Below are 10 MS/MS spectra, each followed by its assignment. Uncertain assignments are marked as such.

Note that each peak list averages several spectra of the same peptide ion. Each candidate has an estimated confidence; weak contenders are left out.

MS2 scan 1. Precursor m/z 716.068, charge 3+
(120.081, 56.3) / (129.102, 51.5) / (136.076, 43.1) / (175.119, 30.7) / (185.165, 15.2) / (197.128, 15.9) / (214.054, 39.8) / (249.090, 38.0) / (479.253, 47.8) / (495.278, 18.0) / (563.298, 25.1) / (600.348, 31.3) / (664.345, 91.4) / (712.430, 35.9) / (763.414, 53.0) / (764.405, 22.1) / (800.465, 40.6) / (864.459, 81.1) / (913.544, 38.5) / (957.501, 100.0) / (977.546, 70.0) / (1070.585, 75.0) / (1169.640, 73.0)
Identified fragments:
y(1)	175.119
b(9)++	479.253
y(4)	563.298
y(5)-CH4SO	600.348
y(5)	664.345
y(6)	763.414
y(6) iso1	764.405
y(7)-CH4SO	800.465
y(7)	864.459
y(8)-CH4SO	913.544
b(9)	957.501
y(8)	977.546
b(10)	1070.585
Interpretation: LREGITATDLVLTVTQM(+15.99)LR - 90%
Organism: Escherichia coli; Order taken from the database: L1-D9, Q16-L18

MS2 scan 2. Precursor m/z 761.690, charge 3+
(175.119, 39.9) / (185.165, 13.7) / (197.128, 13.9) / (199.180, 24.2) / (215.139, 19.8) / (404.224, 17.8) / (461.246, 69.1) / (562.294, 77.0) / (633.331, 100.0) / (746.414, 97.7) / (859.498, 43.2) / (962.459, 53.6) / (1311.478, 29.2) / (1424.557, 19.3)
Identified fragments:
y(1)	175.119
y(4)	404.224
y(5)	461.246
y(6)	562.294
y(7)	633.331
y(8)	746.414
y(9)	859.498
b(12)	1311.478
b(13)	1424.557
Interpretation: LN(+0.98)GDNGEYTC(+57.02)DALIIATGASAR - 55%; alternatively LNGDN(+0.98)GEYTC(+57.02)DALIIATGASAR - 35%
Organism: Escherichia coli

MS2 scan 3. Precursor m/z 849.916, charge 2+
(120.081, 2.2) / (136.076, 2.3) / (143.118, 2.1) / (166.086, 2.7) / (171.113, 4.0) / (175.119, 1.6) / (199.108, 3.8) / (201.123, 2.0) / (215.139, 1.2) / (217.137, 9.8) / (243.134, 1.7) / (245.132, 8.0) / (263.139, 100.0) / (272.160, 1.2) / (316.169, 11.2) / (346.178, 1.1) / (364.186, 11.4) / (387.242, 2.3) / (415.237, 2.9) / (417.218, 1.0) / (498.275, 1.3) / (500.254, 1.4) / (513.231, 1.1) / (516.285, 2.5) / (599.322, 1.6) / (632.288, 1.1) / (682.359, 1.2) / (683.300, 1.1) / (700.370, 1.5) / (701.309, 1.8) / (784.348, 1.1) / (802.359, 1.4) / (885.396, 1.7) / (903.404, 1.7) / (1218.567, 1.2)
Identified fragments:
immonium F	120.081
internal AV-CO	143.118
y(1)	166.086
internal AV	171.113
internal TP	199.108
internal VT	201.123
a(2)	217.137
b(2)	245.132
y(2)	263.139
internal AVT	272.160
b(3)	316.169
y(3)-H2O	346.178
y(3)	364.186
a(4)	387.242
b(4)	415.237
b(5)-H2O	498.275
b(5)	516.285
b(6)-H2O	599.322
b(7)-H2O	700.370
b(13)-H2O	1218.567
Interpretation: MIAVTTTSGTGSEVTPF - 90%
Organism: Escherichia coli; Order taken from the database: M1-I2, T6-V14

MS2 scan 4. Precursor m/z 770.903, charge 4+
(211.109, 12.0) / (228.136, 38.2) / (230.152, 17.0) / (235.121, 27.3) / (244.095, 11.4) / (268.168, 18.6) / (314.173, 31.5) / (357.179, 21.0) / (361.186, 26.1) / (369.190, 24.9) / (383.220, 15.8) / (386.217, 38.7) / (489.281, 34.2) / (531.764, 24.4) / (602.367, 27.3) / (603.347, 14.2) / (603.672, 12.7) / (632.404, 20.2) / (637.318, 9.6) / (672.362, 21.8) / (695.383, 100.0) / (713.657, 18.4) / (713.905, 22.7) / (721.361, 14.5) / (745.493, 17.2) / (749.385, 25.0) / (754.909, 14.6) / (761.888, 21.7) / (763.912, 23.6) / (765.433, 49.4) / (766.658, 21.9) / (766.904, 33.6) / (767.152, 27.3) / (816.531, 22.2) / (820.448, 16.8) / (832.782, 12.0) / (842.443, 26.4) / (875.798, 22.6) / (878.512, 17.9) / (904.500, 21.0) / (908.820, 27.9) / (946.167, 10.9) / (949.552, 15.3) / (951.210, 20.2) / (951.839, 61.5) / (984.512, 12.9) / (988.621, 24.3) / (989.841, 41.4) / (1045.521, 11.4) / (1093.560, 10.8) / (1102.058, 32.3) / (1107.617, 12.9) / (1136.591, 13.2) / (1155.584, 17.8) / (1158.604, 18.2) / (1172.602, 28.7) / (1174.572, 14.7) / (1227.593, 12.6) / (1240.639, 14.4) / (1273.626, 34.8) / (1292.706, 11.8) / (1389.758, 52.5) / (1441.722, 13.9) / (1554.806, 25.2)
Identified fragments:
b(2)-NH3	211.109
b(2)	228.136
internal HP	235.121
internal NE	244.095
b(3)	357.179
y(3)	361.186
y(6)++	383.220
y(4)	489.281
y(5)	602.367
b(11)++	637.318
y(13)++	695.383
b(13)++	721.361
y(14)-H2O++	754.909
y(14)++	763.912
y(6)	765.433
parent-NH3++++	766.658
parent-NH3++++ iso1	766.904
parent-NH3++++ iso2	767.152
y(15)++	820.448
y(23)+++	832.782
y(24)+++	875.798
y(7)	878.512
y(17)++	904.500
y(25)+++	908.820
y(8)	949.552
y(26)+++	951.839
y(27)+++	989.841
b(21)++	1102.058
y(10)	1107.617
b(22)++	1158.604
b(11)	1273.626
y(12)	1292.706
y(13)	1389.758
b(13)	1441.722
b(14)	1554.806
Interpretation: LNEVEFRAEANPALHPGQSAAIYLKGER - 99%
Organism: Escherichia coli; Order taken from the database: F6-N11, P12-A13, G17-Q18, S19-A20, G26-R28

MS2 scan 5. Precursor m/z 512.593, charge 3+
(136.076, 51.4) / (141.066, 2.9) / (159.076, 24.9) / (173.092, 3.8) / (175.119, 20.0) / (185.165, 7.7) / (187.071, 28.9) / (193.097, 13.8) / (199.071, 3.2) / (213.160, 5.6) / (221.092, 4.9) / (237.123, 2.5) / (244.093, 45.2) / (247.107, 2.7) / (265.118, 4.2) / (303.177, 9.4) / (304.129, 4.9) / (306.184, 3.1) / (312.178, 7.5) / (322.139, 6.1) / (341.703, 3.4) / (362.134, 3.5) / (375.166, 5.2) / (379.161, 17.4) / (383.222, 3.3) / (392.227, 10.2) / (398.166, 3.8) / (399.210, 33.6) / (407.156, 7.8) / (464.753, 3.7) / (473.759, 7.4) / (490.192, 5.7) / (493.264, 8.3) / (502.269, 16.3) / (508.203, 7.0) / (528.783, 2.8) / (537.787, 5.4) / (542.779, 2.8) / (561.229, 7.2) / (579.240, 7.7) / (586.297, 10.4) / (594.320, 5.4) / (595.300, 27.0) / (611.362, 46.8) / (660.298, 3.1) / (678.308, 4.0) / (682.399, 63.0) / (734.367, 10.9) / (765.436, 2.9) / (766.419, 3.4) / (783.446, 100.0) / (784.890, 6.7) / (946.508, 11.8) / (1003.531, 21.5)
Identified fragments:
immonium Y	136.076
internal DA-CO	159.076
internal TA	173.092
y(1)	175.119
internal VI-CO	185.165
internal DA	187.071
internal GY-CO	193.097
internal VI	213.160
internal GY	221.092
internal YT-CO	237.123
internal DAG	244.093
internal YT-H2O	247.107
internal YT	265.118
internal GYT-H2O	304.129
y(5)++	306.184
y(2)	312.178
internal GYT	322.139
y(6)++	341.703
y(7)-H2O++	383.222
y(7)++	392.227
y(3)	399.210
internal DAGY	407.156
y(8)-H2O++	464.753
y(8)++	473.759
y(9)-H2O++	493.264
y(9)++	502.269
y(10)-H2O++	528.783
y(10)++	537.787
y(11)-H2O++	586.297
y(11)++	595.300
y(5)	611.362
y(6)	682.399
y(7)-H2O	765.436
y(7)-NH3	766.419
y(7)	783.446
y(8)	946.508
y(9)	1003.531
Interpretation: M(+15.99)AKDAGYTAVISHR - 99%
Organism: Escherichia coli; Order taken from the database: M1-K3, V10-I11

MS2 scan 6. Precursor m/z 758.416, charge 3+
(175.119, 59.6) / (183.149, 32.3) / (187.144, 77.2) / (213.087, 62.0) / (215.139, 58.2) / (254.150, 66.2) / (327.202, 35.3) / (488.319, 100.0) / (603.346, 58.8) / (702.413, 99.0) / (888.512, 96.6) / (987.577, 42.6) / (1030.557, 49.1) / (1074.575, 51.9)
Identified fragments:
y(1)	175.119
a(2)	187.144
internal PN(+0.98)	213.087
b(2)	215.139
b(3)-H2O	254.150
y(4)	488.319
y(5)	603.346
y(6)	702.413
y(8)	888.512
y(9)	987.577
b(10)	1074.575
Interpretation: LTGMAFRVPTPN(+0.98)VSVVDLTVR - 90%
Organism: Escherichia coli; Order taken from the database: L1-T2, G3-T10, P11-N12, S14-V15, L18-V20

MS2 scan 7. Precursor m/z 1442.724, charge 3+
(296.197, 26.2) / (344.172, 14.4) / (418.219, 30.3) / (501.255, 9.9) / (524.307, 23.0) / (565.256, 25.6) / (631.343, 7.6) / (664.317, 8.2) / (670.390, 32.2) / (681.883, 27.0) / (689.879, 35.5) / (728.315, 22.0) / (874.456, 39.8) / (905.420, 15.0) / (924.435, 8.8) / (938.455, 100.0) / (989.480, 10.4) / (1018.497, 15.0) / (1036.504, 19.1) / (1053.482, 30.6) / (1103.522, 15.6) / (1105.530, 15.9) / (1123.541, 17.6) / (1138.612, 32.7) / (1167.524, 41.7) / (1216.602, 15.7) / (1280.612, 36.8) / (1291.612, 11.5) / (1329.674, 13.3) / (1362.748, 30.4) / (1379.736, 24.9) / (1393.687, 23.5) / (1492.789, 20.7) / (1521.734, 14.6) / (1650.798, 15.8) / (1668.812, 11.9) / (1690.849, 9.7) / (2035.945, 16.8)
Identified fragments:
b(3)-H2O	296.197
y(2)-NH3	344.172
y(3)	418.219
y(4)-CH4SO	501.255
internal PVVLD	524.307
y(4)	565.256
b(6)-H2O	631.343
y(5)-CH4SO	664.317
y(5)	728.315
y(7)-CH4SO	874.456
b(9)-H2O	905.420
y(7)	938.455
y(8)-CH4SO	989.480
y(17)++	1018.497
b(10)	1036.504
y(8)	1053.482
y(9)-CH4SO	1103.522
b(11)-H2O	1105.530
b(11)	1123.541
y(9)	1167.524
y(10)-CH4SO	1216.602
y(10)	1280.612
b(13)	1291.612
y(23)++	1329.674
y(11)	1393.687
y(12)	1521.734
b(16)-H2O	1650.798
b(16)	1668.812
y(17)	2035.945
Interpretation: LSLYTAC(+57.02)GGISPAYTLPVVLDVGTNNQQLLNDPLYM(+15.99)GWR - 90%
Organism: Escherichia coli; Order taken from the database: L1-I10, P12-A13, Y14-L16, P17-V22, G23-Q27, P33-L34, G37-R39

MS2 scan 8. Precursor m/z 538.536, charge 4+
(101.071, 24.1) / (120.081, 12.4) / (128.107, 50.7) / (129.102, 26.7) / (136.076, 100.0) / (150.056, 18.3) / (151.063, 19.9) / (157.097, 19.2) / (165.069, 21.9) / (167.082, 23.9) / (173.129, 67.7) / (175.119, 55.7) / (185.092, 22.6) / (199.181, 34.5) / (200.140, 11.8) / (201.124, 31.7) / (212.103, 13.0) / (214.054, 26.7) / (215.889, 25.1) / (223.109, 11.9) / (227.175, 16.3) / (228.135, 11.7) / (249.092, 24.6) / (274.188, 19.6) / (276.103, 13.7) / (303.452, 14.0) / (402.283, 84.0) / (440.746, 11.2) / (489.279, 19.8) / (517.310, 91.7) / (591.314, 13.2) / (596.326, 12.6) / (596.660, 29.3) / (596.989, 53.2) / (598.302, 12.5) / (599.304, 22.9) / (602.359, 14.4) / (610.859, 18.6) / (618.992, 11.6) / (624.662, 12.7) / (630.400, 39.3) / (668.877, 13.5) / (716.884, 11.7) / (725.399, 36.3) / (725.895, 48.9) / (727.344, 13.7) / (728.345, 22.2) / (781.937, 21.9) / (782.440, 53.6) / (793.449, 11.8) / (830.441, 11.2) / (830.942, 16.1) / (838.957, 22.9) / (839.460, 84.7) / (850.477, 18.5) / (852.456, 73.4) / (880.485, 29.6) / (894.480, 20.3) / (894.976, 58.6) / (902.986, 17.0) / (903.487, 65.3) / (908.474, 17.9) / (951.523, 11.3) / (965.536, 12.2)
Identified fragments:
immonium Q	101.071
immonium Y	136.076
y(1)	175.119
internal LN-CO	200.140
internal LN	228.135
y(2)	274.188
y(3)	402.283
y(7)++	440.746
y(4)	517.310
y(10)-NH3++	602.359
y(10)++	610.859
y(5)	630.400
y(12)-NH3++	716.884
y(12)++	725.399
y(12)++ iso1	725.895
y(13)++	781.937
y(6)	793.449
y(14)-H2O++	830.441
y(14)-NH3++	830.942
y(14)++	839.460
y(7)	880.485
y(15)-H2O++	894.480
y(15)-NH3++	894.976
y(15)++	903.487
y(8)	951.523
Interpretation: LTMQN(+0.98)LNDRLASYLDKVR - 70%; alternatively LTMQNLN(+0.98)DRLASYLDKVR - 30%

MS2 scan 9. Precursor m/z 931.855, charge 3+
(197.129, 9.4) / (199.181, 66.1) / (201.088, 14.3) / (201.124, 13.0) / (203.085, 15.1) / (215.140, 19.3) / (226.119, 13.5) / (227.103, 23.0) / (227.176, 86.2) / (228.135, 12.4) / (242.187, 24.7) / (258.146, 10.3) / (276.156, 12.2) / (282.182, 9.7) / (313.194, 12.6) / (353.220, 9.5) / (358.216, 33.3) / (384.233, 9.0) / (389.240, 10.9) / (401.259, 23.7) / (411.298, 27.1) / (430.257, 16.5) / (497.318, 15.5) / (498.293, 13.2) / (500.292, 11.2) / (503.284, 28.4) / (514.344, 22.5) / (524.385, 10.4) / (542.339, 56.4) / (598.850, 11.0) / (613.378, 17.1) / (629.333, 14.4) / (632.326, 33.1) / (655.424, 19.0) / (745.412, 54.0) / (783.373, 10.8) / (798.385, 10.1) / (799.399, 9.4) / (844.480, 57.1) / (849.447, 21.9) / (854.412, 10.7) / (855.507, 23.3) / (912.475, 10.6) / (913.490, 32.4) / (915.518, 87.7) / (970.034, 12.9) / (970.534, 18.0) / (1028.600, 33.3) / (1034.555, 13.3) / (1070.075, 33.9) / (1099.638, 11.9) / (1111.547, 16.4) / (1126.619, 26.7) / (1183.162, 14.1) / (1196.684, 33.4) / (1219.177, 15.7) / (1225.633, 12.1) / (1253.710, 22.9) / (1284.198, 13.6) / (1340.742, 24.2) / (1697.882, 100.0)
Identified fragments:
a(2)	199.181
internal AE	201.088
internal MA	203.085
internal GPA	226.119
internal PE	227.103
b(2)	227.176
internal NL	228.135
internal LK	242.187
y(2)-H2O	258.146
y(2)	276.156
internal PAL	282.182
internal PALA	353.220
b(3)	358.216
y(3)	389.240
y(4)	503.284
a(5)	514.344
b(5)	542.339
y(11)++	598.850
y(5)	632.326
b(6)	655.424
y(6)	745.412
y(7)	844.480
y(16)++	849.447
b(8)	855.507
y(17)++	913.490
y(8)	915.518
y(18)++	970.034
y(18)++ iso1	970.534
y(9)	1028.600
y(19)++	1034.555
y(20)++	1070.075
y(10)	1099.638
y(21)++	1126.619
y(22)++	1183.162
y(11)	1196.684
y(12)	1253.710
y(24)++	1284.198
y(13)	1340.742
y(16)	1697.882
Interpretation: LLMALIAELKPEMSGPALAVIENLEK - 99%
Organism: Escherichia coli; Order taken from the database: P11-M13, E25-K26

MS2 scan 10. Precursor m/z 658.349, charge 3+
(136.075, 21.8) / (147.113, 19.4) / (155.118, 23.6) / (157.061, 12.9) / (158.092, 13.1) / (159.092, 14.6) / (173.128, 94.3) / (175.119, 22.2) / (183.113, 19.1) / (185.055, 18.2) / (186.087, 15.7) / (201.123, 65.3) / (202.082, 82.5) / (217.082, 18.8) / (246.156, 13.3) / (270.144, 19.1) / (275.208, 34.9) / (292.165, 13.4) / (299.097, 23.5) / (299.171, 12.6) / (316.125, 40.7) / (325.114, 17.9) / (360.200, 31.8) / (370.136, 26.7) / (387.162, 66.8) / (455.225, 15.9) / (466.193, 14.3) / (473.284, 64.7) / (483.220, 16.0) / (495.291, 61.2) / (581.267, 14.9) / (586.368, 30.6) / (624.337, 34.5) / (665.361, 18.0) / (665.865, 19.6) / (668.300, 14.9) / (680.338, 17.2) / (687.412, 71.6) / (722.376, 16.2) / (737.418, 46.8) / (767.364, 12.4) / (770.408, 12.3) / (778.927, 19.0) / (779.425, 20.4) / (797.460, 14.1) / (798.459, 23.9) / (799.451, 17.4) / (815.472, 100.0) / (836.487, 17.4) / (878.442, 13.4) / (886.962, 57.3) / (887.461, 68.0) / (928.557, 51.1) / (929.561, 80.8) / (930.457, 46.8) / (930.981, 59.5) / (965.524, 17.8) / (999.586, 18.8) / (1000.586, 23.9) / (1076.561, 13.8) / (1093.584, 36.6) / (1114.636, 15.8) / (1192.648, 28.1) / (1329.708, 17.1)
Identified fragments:
immonium Y	136.075
y(1)	147.113
a(2)	173.128
b(2)-H2O	183.113
b(2)	201.123
b(3)-H2O	270.144
y(2)	275.208
y(4)	495.291
y(5)	624.337
y(11)++	665.361
y(11)++ iso1	665.865
y(12)++	722.376
y(6)	737.418
y(13)-NH3++	770.408
y(13)++	778.927
y(13)++ iso1	779.425
y(7)	836.487
y(15)-NH3++	878.442
y(15)++	886.962
y(15)++ iso1	887.461
y(8)	965.524
y(9)-NH3	1076.561
y(9)	1093.584
y(10)	1192.648
y(11)	1329.708
Interpretation: LSSELNHVQEVLEGYKK - 99%
Order taken from the database: L1-S2, S3-E4, G14-Y15

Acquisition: organism=Escherichia coli. Tandem mass spectra were obtained by HCD.